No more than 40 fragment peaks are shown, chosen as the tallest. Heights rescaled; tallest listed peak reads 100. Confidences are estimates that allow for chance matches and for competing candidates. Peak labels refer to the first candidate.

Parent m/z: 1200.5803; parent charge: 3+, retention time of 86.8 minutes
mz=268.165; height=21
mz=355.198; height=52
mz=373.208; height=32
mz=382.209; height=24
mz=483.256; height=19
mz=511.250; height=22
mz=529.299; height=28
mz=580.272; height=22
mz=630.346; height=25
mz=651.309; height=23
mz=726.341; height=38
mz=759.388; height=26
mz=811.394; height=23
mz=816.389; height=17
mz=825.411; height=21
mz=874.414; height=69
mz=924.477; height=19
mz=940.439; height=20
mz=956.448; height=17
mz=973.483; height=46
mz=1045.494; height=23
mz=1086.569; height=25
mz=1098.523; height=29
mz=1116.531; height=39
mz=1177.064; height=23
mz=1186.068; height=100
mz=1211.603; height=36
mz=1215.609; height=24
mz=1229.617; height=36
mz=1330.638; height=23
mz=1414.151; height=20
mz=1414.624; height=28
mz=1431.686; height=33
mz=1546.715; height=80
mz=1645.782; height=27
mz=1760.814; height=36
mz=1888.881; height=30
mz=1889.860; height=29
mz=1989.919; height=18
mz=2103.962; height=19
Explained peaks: y3 at 373.208, y5 at 529.299, y6 at 630.346, y7 at 759.388, y8 at 874.414, y9 at 973.483, y10 at 1086.569, y11 at 1215.609, y12 at 1330.638, y13 at 1431.686, y14 at 1546.715, y15 at 1645.782, y16 at 1760.814, y18 at 1888.881, y19 at 1989.919, y20 at 2103.962, y23²⁺ at 1186.068, b9 at 816.389, b12 at 1045.494, b13 at 1116.531, b14 at 1229.617, y3-H2O at 355.198, y23-H2O²⁺ at 1177.064, b11-H2O at 956.448, b13-H2O at 1098.523, b14-H2O at 1211.603, PAV internal at 268.165, PAVN internal at 382.209, PAVNT internal at 483.256, PEAAAA internal at 511.250
Proposed sequence: FSAPEAAAASAAAIPAVNTGADVDTDELVDETGVEPK (near certain, 99%)
Modified residues: none
Elemental formula: C154H243N39O60
Precursor mass error: +0.8 ppm
Bond coverage: 20 of 36
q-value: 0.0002
Organism: Ectocarpus siliculosus
Precursor neutral mass: 3598.719 Da
Residues the ladder does not order: F1-A9, S10-A12, P15-V17, G20-A21, G33-V34, E35-K37

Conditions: The sample was prepared from Ectocarpus siliculosus. Sample conditions: strain: Ec32; material: histones from isolated nuclei; extract: acid-extracted histones, SDS-PAGE gel band, protease digest. The enzyme used for digestion was trypsin. Mass spectrometer: Q Exactive HF-X. Fragmentation method: HCD.